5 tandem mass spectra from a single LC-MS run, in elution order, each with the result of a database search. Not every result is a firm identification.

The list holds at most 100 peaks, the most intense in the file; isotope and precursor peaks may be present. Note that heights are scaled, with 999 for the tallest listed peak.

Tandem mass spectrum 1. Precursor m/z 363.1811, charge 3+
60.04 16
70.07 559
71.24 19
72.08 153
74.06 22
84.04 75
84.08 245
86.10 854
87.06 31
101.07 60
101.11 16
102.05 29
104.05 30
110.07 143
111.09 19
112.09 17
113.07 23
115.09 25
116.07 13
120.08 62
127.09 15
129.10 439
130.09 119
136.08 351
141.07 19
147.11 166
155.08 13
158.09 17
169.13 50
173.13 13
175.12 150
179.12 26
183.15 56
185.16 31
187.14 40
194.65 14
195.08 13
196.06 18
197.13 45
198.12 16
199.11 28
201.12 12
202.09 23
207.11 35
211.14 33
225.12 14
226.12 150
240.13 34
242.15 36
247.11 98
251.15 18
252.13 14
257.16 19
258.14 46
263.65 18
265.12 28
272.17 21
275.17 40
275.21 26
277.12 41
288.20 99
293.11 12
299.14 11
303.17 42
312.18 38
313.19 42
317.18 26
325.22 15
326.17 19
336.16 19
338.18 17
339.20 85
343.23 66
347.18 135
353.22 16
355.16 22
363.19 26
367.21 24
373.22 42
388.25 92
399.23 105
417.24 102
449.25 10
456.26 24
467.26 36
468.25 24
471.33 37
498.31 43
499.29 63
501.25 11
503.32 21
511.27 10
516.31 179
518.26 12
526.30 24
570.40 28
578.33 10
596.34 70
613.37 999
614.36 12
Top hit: EYYEDIKK
Certainty: tentative
Competing matches: none
Observed mass: 1086.521 Da
Annotation: 86.10 = L/I immonium, 129.10 = y_1-H2O, 136.08 = Y immonium, 84.08 = K-NH3 immonium, 147.11 = y_1, 130.09 = y_1-NH3, 84.04 = E-H2O immonium, 102.05 = a_1, 265.12 = a_2, 275.21 = y_2, 74.06 = y_1 2+, 503.32 = y_4, 101.11 = K immonium, 194.65 = y_3 2+, 293.11 = b_2

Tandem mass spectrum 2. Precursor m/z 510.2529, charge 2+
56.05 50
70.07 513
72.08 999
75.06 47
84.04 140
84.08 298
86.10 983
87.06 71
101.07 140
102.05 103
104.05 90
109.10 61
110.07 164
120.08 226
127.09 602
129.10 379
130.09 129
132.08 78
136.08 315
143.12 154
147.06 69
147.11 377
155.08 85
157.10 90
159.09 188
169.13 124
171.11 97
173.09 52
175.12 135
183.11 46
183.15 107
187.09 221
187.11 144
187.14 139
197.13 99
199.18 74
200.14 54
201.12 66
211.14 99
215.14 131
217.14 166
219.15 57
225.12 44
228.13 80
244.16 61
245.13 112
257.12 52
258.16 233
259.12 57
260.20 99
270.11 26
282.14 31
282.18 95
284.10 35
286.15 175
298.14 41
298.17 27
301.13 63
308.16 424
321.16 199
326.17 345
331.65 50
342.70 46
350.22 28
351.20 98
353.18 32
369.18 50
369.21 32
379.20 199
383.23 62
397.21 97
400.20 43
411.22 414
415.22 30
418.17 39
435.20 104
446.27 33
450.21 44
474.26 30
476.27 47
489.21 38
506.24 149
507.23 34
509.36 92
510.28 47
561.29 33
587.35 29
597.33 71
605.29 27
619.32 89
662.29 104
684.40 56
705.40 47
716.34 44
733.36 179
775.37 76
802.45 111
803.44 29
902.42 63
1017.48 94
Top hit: LMLPDTC(pam)R
Certainty: good
Competing matches: none
Modifications: propionamide on C7
Chemical formula: C42H74N12O13S2
Calculated mass: 1018.4940 Da
Explained intensity: 17%
Observed mass: 1018.491 Da
Annotation: 86.10 = L/I immonium, 70.07 = P immonium, 217.14 = a_2, 175.12 = y_1, 245.13 = b_2, 662.29 = y_5, 104.05 = M immonium, 775.37 = y_6, 331.65 = y_5 2+, 450.21 = y_3
Probably mixed in: VWNLANC(pam)K, 2+, precursor 509.76. Ions: 147.11 = y_1, 286.15 = b_2, 321.16 = y_2, 400.20 = b_3, 435.20 = y_3, 506.24 = y_4, 619.32 = y_5, 733.36 = y_6

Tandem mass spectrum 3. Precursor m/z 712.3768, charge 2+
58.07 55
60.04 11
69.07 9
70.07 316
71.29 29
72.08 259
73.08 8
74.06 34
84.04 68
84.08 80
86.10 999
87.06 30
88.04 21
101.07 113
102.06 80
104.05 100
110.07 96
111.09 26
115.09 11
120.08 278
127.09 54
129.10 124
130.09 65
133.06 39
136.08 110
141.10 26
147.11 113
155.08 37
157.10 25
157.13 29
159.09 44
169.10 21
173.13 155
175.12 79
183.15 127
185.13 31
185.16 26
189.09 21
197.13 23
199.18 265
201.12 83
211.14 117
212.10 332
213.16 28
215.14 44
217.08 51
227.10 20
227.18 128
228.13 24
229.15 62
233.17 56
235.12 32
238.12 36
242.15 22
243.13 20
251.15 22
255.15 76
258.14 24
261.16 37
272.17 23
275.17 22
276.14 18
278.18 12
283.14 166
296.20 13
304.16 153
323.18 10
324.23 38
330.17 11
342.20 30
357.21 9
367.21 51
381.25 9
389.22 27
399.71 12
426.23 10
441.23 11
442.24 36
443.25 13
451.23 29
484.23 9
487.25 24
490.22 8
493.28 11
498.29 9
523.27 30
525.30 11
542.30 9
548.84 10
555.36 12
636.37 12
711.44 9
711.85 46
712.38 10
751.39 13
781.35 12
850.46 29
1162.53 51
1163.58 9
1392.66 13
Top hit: LLDTMVDTFLQK
Certainty: firm
Competing matches: none
Modifications: none
Chemical formula: C64H106N14O20S
Calculated mass: 1422.7429 Da
Explained intensity: 45%
Observed mass: 1422.739 Da
Annotation: 86.10 = L/I immonium, 120.08 = F immonium, 199.18 = a_2, 72.08 = V immonium, 227.18 = b_2, 129.10 = y_1-H2O, 147.11 = y_1, 101.07 = Q immonium, 104.05 = M immonium, 84.08 = K-NH3 immonium, 84.04 = Q-NH3 immonium, 130.09 = y_1-NH3, 74.06 = T immonium, 342.20 = b_3, 850.46 = y_7, 389.22 = internal-FLQ, 258.14 = y_2-NH3, 275.17 = y_2, 88.04 = D immonium, 443.25 = b_4, 751.39 = y_6, 636.37 = y_5, 330.17 = internal-LDT, 712.38 = precursor 2+, 73.08 = V immonium isotope

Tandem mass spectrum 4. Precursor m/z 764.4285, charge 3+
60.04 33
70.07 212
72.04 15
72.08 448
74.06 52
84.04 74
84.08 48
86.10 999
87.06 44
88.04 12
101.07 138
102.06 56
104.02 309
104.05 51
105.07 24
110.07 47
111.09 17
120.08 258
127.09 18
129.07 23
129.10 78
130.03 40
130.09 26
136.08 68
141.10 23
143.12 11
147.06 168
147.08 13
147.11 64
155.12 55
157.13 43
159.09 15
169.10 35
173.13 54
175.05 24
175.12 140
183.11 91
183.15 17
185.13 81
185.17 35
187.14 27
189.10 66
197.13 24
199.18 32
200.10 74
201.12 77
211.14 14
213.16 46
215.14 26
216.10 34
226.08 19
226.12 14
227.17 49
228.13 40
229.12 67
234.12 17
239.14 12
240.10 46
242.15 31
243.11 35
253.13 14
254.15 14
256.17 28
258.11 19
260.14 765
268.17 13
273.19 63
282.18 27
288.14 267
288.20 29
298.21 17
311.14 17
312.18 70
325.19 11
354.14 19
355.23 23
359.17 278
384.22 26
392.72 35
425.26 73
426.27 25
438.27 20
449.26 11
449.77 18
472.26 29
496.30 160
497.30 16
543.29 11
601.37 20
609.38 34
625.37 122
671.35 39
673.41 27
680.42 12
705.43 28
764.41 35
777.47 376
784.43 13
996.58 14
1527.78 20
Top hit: C(pam)IALAQLLVEQNFPAIAIHR
Certainty: firm
Competing matches: none
Modifications: propionamide on C1
Chemical formula: C104H171N29O27S
Calculated mass: 2290.2620 Da
Explained intensity: 74%
Observed mass: 2290.264 Da
Annotation: 86.10 = L/I immonium, 260.14 = a_2, 72.08 = V immonium, 777.47 = y_7, 359.17 = b_3, 288.14 = b_2, 120.08 = F immonium, 70.07 = P immonium, 147.06 = a_1, 496.30 = y_4, 175.12 = y_1, 101.07 = Q immonium, 185.13 = internal-IA, 201.12 = internal-VE-CO, 200.10 = internal-AQ, 84.04 = E-H2O immonium, 425.26 = y_3, 312.18 = y_2, 229.12 = internal-VE, 102.06 = E immonium, 227.17 = internal-LL, 110.07 = H immonium, 213.16 = internal-LV, 240.10 = internal-EQ-H2O, 87.06 = N immonium, 157.13 = internal-IA-CO, 671.35 = b_6, 169.10 = internal-PA, 243.11 = internal-QN, 185.17 = internal-LV-CO, 609.38 = y_5, 199.18 = internal-LL-CO, 242.15 = internal-QL, 472.26 = b_4, 256.17 = internal-ALA, 282.18 = internal-PAI, 384.22 = internal-ALAQ, 426.27 = internal-LAQL, 355.23 = internal-QLL, 141.10 = internal-PA-CO, 258.11 = internal-EQ, 298.21 = internal-IAL, 497.30 = y_4 isotope, 996.58 = b_9, 680.42 = y_6, 543.29 = b_5

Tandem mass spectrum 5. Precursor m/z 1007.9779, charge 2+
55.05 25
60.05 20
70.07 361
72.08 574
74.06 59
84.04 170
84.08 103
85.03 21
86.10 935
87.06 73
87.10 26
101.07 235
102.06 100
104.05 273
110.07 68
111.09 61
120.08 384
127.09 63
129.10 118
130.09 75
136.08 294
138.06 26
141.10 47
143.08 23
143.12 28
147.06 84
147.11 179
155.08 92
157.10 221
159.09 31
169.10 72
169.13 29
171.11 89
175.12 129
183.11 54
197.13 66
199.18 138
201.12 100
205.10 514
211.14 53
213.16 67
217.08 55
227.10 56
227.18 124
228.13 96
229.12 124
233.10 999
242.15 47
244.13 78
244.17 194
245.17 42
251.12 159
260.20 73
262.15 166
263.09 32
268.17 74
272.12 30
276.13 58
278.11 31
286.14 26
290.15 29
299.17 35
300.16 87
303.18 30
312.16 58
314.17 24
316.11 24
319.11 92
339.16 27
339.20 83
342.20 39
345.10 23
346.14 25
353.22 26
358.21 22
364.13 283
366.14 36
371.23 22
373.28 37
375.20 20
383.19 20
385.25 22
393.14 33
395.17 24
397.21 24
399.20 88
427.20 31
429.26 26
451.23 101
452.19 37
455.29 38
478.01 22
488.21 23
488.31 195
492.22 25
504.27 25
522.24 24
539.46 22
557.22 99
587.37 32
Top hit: TMMFSEDEALC(pam)VVDLLK
Certainty: good
Competing matches: none
Modifications: propionamide on C11
Chemical formula: C87H143N19O29S3
Calculated mass: 2013.9461 Da
Explained intensity: 56%
Observed mass: 2013.941 Da
Annotation: 233.10 = b_2, 86.10 = L/I immonium, 72.08 = V immonium, 205.10 = a_2, 120.08 = F immonium, 364.13 = b_3, 104.05 = M immonium, 488.31 = y_4, 147.11 = y_1, 84.04 = E-H2O immonium, 199.18 = internal-LL-CO, 229.12 = internal-DL, 227.18 = internal-LL, 129.10 = y_1-H2O, 84.08 = K-NH3 immonium, 102.06 = E immonium, 201.12 = internal-DL-CO, 130.09 = y_1-NH3, 260.20 = y_2, 74.06 = a_1, 217.08 = internal-SE, 342.20 = internal-DLL, 373.28 = y_3, 366.14 = internal-MFS, 263.09 = internal-MM, 587.37 = y_5, 87.10 = L/I immonium isotope, 314.17 = internal-EAL, 316.11 = internal-DEA, 60.05 = S immonium

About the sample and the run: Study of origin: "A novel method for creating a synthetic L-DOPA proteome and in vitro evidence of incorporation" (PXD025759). This sample is of Homo sapiens origin. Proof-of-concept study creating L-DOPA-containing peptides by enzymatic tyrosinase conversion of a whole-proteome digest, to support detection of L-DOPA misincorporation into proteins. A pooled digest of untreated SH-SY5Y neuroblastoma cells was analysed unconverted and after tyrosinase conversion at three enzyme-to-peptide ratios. Enzyme used for proteolysis: trypsin. The experiment used Q Exactive as its mass spectrometer.